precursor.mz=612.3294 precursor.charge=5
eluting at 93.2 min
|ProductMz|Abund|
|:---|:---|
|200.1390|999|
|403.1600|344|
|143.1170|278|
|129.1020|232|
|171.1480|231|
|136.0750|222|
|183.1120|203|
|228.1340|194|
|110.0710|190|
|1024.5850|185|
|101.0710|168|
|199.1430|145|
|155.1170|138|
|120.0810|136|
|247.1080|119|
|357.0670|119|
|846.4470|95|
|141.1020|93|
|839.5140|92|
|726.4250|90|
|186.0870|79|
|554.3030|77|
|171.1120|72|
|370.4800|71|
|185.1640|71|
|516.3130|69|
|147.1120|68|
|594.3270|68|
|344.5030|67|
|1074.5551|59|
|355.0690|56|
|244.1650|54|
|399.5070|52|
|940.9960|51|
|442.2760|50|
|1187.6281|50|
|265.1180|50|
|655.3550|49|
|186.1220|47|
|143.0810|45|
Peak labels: 147.11 [y(1)], 554.30 [y(5)], 655.36 [y(6)], 941.00 [y(16)^2+], 228.13 [b(2)], 129.10 [y(1)-H2O], 200.14 [a(2)], 110.07 [immonium H], 120.08 [immonium F], 136.08 [immonium Y]
Possible sequences:
#1 NIGISAHIDAGKTTTTERILFYTGVNHK	60%
#2 something else	40%
Likely interfering peptide: VVGQLGQVLGPR/2 at m/z 611.87, with 199.14 [b(2)], 442.28 [y(4)], 726.43 [y(7)], 839.51 [y(8)], 1024.59 [y(10)]

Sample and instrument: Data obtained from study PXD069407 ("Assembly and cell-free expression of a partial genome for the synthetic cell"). Sample details: material: cell-free expression reaction (PURE system); time: 16 h at 37 °C; extract: tryptic digest. Protease: trypsin. The peptides were measured on Q Exactive.